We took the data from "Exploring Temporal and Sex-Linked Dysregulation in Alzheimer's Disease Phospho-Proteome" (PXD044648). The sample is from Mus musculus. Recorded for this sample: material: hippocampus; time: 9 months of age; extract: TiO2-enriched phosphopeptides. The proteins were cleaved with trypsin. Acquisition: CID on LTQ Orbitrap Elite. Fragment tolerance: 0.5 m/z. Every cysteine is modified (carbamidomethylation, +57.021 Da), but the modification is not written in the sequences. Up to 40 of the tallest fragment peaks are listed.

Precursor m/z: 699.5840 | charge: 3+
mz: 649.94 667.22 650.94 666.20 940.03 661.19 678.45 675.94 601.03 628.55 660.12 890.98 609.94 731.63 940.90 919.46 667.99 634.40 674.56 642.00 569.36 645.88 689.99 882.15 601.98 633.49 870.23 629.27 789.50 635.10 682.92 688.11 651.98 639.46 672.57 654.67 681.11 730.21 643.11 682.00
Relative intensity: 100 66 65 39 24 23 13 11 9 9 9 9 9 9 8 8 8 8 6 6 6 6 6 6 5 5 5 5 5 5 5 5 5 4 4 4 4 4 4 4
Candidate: AM(ox)GDEDSGDSDTS(ph)PKPS(ph)PK
Conf.: about even, 40%
Alternatives: AM(ox)GDEDSGDS(ph)DTS(ph)PKPSPK [less likely, 15%]; AM(ox)GDEDSGDS(ph)DTSPKPS(ph)PK [less likely, 10%]; AM(ox)GDEDS(ph)GDSDTS(ph)PKPSPK [less likely, 5%]
The doubt is over which residue is modified.
Precursor neutral mass: 2095.730 Da
Fragment assignments under the best match: y12-H3PO4²⁺ = 639.46 | y11²⁺ = 660.12 | parent-H3PO4³⁺ = 667.22 | y13²⁺ or b14²⁺ = 731.63 | y14²⁺ = 789.50 | y17-H3PO4²⁺ = 890.98 | y17²⁺ = 940.03